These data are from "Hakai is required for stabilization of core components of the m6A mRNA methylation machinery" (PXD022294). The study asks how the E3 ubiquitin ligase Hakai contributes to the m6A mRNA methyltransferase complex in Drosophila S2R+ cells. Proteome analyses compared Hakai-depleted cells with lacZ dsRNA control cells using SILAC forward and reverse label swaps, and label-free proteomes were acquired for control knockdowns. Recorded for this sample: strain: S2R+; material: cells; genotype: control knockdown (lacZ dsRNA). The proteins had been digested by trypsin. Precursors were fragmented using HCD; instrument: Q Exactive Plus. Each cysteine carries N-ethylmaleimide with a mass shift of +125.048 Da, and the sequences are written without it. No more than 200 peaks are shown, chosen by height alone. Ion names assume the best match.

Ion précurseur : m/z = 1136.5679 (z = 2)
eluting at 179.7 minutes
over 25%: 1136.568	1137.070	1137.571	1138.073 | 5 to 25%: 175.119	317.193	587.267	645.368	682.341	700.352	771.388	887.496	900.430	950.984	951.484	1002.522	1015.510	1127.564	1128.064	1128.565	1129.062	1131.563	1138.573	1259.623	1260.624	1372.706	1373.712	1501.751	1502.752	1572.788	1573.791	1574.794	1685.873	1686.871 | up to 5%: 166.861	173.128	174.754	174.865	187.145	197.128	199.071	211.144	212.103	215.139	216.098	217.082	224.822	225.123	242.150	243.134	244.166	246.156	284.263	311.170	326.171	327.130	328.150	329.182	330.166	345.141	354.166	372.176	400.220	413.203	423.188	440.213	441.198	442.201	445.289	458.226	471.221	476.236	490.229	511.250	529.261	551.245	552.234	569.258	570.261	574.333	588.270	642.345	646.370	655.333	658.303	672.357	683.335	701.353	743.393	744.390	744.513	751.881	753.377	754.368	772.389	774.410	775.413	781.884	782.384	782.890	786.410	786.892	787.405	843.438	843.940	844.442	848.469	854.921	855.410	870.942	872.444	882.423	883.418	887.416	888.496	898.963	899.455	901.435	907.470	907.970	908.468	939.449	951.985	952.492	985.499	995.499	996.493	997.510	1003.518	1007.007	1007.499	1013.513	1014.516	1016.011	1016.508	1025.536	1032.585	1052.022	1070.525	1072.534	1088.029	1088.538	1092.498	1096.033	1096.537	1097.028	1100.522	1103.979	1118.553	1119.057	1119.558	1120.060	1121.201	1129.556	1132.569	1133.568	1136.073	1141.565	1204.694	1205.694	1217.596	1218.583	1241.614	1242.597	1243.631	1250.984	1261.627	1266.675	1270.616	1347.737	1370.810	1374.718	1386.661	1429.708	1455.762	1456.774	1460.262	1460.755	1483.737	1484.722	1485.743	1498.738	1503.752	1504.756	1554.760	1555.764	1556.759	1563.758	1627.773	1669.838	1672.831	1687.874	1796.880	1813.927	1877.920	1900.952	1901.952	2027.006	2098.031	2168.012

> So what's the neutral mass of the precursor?
2271.121 Da, the result of (m/z minus 1.00728) times 2.

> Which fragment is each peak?
y1 +R 175.119 | y2 +A 246.156 | y3 +A 317.193 | y4 +K 445.289 | y5 +E 574.333 | y6 +A 645.368 | y7 +E 774.410 | y8 +L 887.496 | y9 +D 1002.522 | y10 +E 1131.563 | y11 +Q 1259.623 | y12 +I 1372.706 | y13 +E 1501.751 | y14 +A 1572.788 | y14++ 786.892 | y15 +L 1685.873 | y15++ 843.438 | y16 +Q 1813.927 | y16++ 907.470 | y17 +S 1900.952 | y17++ 950.984 | y18++ +E 1015.510 | b2 +EL 243.134 | b3 +E 372.176 | b5 +SQ 587.267 | b6 +L 700.352 | b7 +A 771.388 | b8 +E 900.430 | b9 +I 1013.513 | b10 +Q 1141.565 | b11 +E 1270.616 | b13 +DL 1498.738 | b14 +E 1627.773 | b19 2098.031 | y9-NH3 985.499 | y11-H2O 1241.614 | y11-NH3 1242.597 | y13-H2O 1483.737 | y13-NH3 1484.722 | y14-NH3 1555.764 | y16-NH3++ 898.963 | b2-H2O 225.123 | b3-H2O 354.166 | b4-H2O 441.198 | b5-H2O 569.258 | b6-H2O 682.341 | b7-H2O 753.377 | b7-NH3 754.368 | b8-H2O 882.423 | b9-H2O 995.499 | a2 215.139 | a6 672.357 | a7 743.393 | parent-H2O++ 1127.564 | parent++ 1136.568 | internal ES-H2O 199.071 | internal SQ 216.098 | internal ES 217.082 | internal QL 242.150 | internal SQL-H2O 311.170 | internal ESQ-H2O 327.130 | internal SQL 329.182 | internal LES 330.166 | internal ESQ 345.141 | internal SQLA 400.220 | internal LESQ 458.226 | b4-H2O M+1 442.201 | b5-H2O M+1 570.261 | b5 M+1 588.270 | y6 M+1 646.370 | b6 M+1 701.353 | a7 M+1 744.390 | b7 M+1 772.389 | y7 M+1 775.413 | y15++ M+1 843.940 | y15++ M+2 844.442 | y8 M+1 888.496 | b8 M+1 901.435 | y16++ M+1 907.970 | y16++ M+2 908.468 | y17++ M+1 951.484 | y17++ M+2 951.985 | y17++ M+3 952.492 | y9 M+1 1003.518 | b9 M+1 1014.516 | y18++ M+1 1016.011 | y18++ M+2 1016.508 | parent-H2O++ M+1 1128.064 | parent-H2O++ M+2 1128.565 | parent-H2O++ M+3 1129.062 | y10 M+1 1132.569 | y10 M+2 1133.568 | parent++ M+1 1137.070 | parent++ M+2 1137.571 | parent++ M+3 1138.073 | y11 M+1 1260.624 | y11 M+2 1261.627 | y12 M+1 1373.712 | y12 M+2 1374.718 | y13 M+1 1502.752 | y13 M+2 1503.752 | y13 M+3 1504.756 | y14-NH3 M+1 1556.759 | y14 M+1 1573.791 | y14 M+2 1574.794 | y15 M+1 1686.871 | y15 M+2 1687.874 | y17 M+1 1901.952

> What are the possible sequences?
ELESQLAEIQEDLEAEKAAR 0.99

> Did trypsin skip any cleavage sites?
n = 1; after K17.